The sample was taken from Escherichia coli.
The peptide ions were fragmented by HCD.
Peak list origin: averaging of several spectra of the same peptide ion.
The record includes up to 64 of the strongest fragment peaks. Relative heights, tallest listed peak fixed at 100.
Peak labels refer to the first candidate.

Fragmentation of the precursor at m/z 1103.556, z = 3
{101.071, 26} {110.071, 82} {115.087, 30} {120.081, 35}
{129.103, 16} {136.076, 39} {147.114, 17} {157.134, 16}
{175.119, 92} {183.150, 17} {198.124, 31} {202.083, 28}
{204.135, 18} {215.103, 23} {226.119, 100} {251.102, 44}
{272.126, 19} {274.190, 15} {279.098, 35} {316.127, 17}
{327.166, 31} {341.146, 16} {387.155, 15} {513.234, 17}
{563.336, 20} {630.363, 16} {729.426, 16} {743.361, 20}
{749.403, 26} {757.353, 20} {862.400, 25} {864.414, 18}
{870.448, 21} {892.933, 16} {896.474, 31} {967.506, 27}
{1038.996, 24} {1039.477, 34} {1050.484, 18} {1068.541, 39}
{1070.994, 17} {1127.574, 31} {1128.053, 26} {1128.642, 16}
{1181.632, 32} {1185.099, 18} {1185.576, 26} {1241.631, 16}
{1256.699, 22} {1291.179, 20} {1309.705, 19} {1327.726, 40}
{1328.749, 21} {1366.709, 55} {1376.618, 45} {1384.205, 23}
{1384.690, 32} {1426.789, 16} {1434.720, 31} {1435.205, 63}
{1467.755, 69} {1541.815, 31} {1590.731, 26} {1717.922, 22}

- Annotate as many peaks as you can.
  175.119: y1 +R; 563.336: y4 +FIQ; 749.403: y6 +GE; 896.474: y7 +F; 967.506: y8 +A; 1068.541: y9 +T; 1181.632: y10 +L; 1309.705: y11 +Q; 1366.709: y12 +G; 1467.755: y13 +T; 1717.922: y15 +HL; 1127.574: y20++; 1185.099: y21++ +D; 1241.631: y22++ +I; 1291.179: y23++ +V; 215.103: b2 +VD; 101.071: Q immonium; 110.071: H immonium; 120.081: F immonium

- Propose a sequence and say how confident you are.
  VDQQTGVVIDQGTLDHLTGQLTAFGEFIQR and a sodium ion in place of a proton (+21.982 Da), position not fixed by the fragments, firm, 99%

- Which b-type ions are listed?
  b2.

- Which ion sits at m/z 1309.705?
  Ion y11 is the peak at m/z 1309.705: the last 11 residues (QLTAFGEFIQR), charge 1+.